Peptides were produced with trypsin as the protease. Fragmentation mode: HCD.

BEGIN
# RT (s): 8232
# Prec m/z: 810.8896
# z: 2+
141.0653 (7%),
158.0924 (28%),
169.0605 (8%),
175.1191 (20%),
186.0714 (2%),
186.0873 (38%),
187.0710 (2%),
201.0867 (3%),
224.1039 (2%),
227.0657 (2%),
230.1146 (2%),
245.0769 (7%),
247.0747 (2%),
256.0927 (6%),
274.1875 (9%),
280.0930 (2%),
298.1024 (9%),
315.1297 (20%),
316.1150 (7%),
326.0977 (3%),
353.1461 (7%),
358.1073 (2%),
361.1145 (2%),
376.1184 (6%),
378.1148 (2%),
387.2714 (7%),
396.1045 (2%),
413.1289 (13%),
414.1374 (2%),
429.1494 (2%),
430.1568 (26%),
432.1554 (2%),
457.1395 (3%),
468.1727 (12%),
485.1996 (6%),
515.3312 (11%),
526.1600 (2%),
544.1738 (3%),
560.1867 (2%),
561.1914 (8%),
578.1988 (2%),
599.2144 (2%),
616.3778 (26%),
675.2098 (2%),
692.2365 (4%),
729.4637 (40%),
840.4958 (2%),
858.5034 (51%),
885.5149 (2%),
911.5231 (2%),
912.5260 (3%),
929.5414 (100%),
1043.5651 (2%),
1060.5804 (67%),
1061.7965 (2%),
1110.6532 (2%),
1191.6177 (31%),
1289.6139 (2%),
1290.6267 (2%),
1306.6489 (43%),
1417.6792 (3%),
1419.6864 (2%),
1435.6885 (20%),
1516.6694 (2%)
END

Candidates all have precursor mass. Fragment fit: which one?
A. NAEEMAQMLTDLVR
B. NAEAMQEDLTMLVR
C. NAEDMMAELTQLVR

The answer is NAEDMMAELTQLVR, option C.

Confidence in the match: 99%
Fragment annotation:
| m/z | ion |
|---|---|
| 175.1191 | y1+ |
| 274.1875 | y2+ |
| 387.2714 | y3+ |
| 515.3312 | y4+ |
| 616.3778 | y5+ |
| 729.4637 | y6+ |
| 858.5034 | y7+ |
| 929.5414 | y8+ |
| 1060.5804 | y9+ |
| 1191.6177 | y10+ |
| 1306.6489 | y11+ |
| 1435.6885 | y12+ |
| 186.0873 | b2+ |
| 315.1297 | b3+ |
| 430.1568 | b4+ |
| 561.1914 | b5+ |
| 692.2365 | b6+ |
| 840.4958 | y7-H2O+ |
| 911.5231 | y8-H2O+ |
| 1289.6139 | y11-NH3+ |
| 1417.6792 | y12-H2O+ |
| 169.0605 | b2-NH3+ |
| 298.1024 | b3-NH3+ |
| 413.1289 | b4-NH3+ |
| 544.1738 | b5-NH3+ |
| 675.2098 | b6-NH3+ |
| 158.0924 | a2+ |
| 201.0867 | int(AE) |
| 227.0657 | int(ED-H2O) |
| 230.1146 | int(TQ) |
| 245.0769 | int(ED) |
| 247.0747 | int(DM) |
| 316.1150 | int(AED) |
| 358.1073 | int(EDM-H2O) |
| 376.1184 | int(EDM) |
| 378.1148 | int(DMM) |
| 912.5260 | y8-H2O+ isotope |
| 1290.6267 | y11-NH3+ isotope |